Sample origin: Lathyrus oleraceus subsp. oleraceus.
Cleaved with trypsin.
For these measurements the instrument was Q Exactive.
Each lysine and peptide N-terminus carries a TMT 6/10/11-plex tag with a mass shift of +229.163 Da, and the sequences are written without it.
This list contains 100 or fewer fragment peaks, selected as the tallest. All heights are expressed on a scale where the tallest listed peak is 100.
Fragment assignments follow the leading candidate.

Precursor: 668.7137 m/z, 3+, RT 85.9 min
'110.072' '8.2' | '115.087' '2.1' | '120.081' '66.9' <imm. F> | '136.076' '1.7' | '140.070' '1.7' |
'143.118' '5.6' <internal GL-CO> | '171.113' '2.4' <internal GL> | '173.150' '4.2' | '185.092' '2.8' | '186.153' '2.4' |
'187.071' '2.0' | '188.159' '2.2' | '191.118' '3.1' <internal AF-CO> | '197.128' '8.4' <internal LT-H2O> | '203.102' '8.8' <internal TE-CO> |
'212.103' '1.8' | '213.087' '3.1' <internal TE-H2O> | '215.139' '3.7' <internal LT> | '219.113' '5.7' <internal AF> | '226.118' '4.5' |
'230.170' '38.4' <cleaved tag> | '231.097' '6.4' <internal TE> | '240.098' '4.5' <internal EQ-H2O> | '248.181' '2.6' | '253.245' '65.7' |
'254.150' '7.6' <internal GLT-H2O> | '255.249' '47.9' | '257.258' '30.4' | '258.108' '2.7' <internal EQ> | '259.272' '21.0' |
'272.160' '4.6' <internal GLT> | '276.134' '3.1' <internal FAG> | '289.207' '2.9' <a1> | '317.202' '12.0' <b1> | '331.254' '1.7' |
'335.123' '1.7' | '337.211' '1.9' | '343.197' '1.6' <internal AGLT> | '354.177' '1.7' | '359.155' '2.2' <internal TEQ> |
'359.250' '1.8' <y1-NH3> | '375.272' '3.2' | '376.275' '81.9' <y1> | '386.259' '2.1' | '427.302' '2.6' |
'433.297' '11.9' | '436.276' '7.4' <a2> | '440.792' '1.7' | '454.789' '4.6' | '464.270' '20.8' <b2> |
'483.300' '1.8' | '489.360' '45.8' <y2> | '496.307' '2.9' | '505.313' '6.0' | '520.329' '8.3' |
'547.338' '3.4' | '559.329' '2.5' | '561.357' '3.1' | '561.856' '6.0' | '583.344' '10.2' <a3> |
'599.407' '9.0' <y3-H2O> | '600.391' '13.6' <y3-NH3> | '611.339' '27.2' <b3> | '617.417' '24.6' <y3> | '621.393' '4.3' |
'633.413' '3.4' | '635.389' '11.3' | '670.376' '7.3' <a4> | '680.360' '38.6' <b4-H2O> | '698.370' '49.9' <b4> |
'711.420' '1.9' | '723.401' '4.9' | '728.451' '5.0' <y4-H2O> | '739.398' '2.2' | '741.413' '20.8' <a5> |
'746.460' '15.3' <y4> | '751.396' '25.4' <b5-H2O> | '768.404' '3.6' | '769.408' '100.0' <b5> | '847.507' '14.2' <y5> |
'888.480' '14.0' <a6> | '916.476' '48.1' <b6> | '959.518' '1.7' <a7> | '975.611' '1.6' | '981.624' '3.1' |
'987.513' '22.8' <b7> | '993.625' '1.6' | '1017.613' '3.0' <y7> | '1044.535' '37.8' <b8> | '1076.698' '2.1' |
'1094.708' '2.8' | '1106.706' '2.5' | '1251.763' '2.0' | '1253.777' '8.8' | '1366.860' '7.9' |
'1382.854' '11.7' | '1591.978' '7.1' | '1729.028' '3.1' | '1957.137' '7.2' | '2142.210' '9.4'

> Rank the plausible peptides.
{"SFFSAFAGLTEQIK": 0.99}